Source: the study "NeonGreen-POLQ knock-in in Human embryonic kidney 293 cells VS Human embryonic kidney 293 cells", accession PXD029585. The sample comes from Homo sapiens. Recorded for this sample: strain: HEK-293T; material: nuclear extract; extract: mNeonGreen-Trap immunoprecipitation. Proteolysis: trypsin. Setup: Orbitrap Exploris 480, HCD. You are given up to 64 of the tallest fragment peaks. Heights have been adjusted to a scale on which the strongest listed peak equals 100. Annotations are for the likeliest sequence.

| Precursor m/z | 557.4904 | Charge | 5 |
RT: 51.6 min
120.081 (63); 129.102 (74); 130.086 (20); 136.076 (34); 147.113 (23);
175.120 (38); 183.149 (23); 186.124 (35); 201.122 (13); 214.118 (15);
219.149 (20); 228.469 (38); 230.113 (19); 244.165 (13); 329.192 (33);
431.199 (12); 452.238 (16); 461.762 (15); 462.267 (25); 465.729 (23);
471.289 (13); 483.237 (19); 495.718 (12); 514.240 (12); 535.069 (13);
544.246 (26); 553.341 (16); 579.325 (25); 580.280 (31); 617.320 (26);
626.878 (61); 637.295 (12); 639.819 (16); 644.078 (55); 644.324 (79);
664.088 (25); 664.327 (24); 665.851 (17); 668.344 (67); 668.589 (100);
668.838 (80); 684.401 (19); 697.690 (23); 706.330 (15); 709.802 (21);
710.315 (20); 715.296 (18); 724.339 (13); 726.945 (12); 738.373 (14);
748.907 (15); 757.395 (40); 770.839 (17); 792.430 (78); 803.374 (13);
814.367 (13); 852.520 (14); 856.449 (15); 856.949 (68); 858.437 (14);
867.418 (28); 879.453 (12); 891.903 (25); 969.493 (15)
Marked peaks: [(120.081, "immonium F"), (175.120, "y1"), (183.149, "a2"), (329.192, "y3"), (553.341, "y10^2"), (580.280, "int. PPRGGD"), (617.320, "y16^3"), (626.878, "y11^2"), (684.401, "y12^2"), (697.690, "y19^3"), (748.907, "y13^2"), (792.430, "y14^2"), (852.520, "y8"), (856.949, "y15^2"), (858.437, "y24^3")]
Call: IPPRGGDGPSHESEDFPRPLVTLPGR
ID confidence: 90%
Mods: none
Calculated mass: 2782.4151 Da
Error: +0.2 ppm
Matched intensity: 29%
Bond coverage: 12 of 25
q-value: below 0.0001
Neutral mass: 2782.416 Da